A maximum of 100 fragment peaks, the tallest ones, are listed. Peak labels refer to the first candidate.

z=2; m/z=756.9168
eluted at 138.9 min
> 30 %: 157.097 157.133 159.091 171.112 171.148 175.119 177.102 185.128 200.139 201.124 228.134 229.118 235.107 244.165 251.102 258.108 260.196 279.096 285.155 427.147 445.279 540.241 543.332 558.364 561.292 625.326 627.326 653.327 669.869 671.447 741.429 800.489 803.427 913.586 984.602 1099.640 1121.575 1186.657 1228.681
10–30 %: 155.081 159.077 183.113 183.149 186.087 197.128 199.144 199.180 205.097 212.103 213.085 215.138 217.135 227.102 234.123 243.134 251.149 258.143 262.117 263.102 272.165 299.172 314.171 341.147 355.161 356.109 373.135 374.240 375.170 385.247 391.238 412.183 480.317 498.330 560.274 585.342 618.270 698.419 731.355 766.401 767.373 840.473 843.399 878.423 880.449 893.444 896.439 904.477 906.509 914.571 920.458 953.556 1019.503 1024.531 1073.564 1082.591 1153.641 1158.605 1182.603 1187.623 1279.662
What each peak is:
- y2 +LK, 260.20
- y3 +N, 374.24
- y4 +A, 445.28
- y5 +I, 558.36
- y6 +L, 671.45
- y7 +E, 800.49
- y8 +I, 913.59
- y9 +A, 984.60
- y10 +D, 1099.64
- y11 +E, 1228.68
- b2 +GV, 157.10
- b3 +Q, 285.16
- y10-NH3, 1082.59
- y12-H2O++, 669.87
- b11-H2O, 1121.58
- internal IAN, 299.17
- internal AIE, 314.17
- internal QED, 373.14
Possible peptides:
1) GVQEDAIELIANLK (prob. 0.99)
Mods: none
Share of listed intensity explained: 22%
Bonds covered: 11 of 13
Source protein: DNA-directed RNA polymerase subunit alpha (rpoA, O66483)
Taxon: Aquifex aeolicus
Precursor neutral mass: 1511.819 Da
Termini: one end was not made by the enzyme
Residues whose order the peaks leave open: G1-V2, L13-K14

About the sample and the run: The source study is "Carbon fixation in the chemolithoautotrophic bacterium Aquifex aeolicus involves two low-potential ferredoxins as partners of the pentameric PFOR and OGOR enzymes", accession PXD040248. Species sampled: Aquifex aeolicus. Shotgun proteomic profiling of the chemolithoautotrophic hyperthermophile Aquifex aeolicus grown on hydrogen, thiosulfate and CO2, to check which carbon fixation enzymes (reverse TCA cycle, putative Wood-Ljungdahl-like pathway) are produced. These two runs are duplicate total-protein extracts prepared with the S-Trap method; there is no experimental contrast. Enzymatic digestion was performed using trypsin. MS instrument: Q Exactive | fragmentation: HCD.